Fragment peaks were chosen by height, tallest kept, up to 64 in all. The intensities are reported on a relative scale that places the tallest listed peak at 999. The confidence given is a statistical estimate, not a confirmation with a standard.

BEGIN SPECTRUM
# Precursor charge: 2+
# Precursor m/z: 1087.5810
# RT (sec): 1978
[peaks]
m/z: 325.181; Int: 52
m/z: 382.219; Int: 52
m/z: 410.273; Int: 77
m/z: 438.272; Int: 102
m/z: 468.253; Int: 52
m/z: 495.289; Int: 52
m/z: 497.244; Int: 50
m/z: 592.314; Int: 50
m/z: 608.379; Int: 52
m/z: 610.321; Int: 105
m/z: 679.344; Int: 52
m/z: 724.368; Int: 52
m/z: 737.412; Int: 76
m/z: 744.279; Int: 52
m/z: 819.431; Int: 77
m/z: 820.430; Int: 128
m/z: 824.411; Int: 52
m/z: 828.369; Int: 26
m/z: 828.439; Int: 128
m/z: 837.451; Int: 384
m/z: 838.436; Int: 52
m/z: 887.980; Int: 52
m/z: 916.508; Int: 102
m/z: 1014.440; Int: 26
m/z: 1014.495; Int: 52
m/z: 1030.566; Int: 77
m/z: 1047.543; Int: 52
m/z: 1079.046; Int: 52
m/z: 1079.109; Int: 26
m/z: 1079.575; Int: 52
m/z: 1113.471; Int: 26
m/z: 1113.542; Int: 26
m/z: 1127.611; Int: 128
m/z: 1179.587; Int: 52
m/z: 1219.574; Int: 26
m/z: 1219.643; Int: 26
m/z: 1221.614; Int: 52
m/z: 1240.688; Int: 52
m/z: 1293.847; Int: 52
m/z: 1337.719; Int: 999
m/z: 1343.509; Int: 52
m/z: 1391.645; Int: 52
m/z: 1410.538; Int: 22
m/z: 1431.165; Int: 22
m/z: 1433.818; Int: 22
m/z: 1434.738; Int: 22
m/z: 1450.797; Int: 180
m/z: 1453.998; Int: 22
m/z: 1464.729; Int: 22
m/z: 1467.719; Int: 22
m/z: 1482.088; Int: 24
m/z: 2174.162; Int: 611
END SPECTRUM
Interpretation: DGGLGPINIPLLADTNHTLSR (fairly high, 90%)
Calculated mass: 2173.1491 Da | Mass error: -0.8 ppm | Intensity explained: 68% | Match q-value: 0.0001 | Neutral mass: 2173.147 Da | Order taken from the database: D1-L4, A13-D14, T15-R21
Labelled peaks: PINI internal at 438.272, b6 at 497.244, b7-H2O at 592.314, b7 at 610.321, b8 at 724.368, b9-H2O at 819.431, b9-NH3 at 820.430, y7 at 828.439, b9 at 837.451, y16(2+) at 887.980, y17(2+) at 916.508, y9 at 1014.495, b11-NH3 at 1030.566, y11 at 1240.688, y12 at 1337.719, y13 at 1450.797, prec at 2174.162

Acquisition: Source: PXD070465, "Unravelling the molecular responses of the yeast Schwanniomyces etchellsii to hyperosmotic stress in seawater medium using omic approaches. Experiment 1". Recorded for this sample: organism: Schwanniomyces etchellsii; strain: CECT 11406; material: yeast cells. The proteins were cleaved with trypsin. Mass spectrometer: TripleTOF 6600+.